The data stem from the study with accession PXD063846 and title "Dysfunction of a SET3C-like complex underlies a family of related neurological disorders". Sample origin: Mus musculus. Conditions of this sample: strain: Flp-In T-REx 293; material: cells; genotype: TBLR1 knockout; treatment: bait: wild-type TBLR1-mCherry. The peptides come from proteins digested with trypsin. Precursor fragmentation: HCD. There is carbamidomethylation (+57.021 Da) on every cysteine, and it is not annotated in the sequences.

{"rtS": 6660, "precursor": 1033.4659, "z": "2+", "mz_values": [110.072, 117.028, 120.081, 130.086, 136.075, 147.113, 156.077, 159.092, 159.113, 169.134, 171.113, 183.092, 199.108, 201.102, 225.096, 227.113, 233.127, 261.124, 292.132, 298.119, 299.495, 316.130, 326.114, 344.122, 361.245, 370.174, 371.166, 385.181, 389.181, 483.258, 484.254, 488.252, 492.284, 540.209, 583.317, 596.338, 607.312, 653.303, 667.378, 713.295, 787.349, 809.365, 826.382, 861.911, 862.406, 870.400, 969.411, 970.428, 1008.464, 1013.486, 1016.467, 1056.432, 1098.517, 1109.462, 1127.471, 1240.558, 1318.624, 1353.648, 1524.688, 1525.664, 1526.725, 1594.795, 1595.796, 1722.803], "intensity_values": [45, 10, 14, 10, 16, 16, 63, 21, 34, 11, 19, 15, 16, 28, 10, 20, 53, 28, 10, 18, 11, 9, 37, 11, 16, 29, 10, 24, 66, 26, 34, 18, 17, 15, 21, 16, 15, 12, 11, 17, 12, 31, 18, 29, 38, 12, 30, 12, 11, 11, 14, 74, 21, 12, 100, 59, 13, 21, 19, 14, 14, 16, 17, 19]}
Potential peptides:
* [Acetyl]-WDPTGNLLASCSDDMTLK (0.85)
* none of these (0.15)
Modifications: acetylation on the N-terminus
Molecular formula: C87H136N22O32S2
Theoretical neutral mass: 2064.9132 Da
Error: +1.9 ppm
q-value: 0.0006
Protein: F-box-like/WD repeat-containing protein TBL1XR1 (Tbl1xr1, Q8BHJ5)
Residues: 357-374
Protein's organism: Mus musculus
Measured neutral mass: 2064.917 Da
Order not fixed by the main ion series: W1-D2, P3-T4, G5-N6, S12-D13, T16-L17
Peak identities: y1 (147.113), y3 (361.245), y4 (492.284), y5 (607.312), y7 (809.365), y8 (969.411), y9 (1056.432), y10 (1127.471), y11 (1240.558), y12 (1353.648), y14 (1524.688), y16 (1722.803), y16^2 (861.911), b2 (344.122), b6 (713.295), b7 (826.382), y1-NH3 (130.086), y10-H2O (1109.462), b2-H2O (326.114), a1 (201.102), a2 (316.130), int PT-CO (171.113), int PT (199.108), int PTGN (370.174), int PTGNL (483.258), int PTGNLL (596.338), Imm-W (159.092), y16^2 isotope (862.406)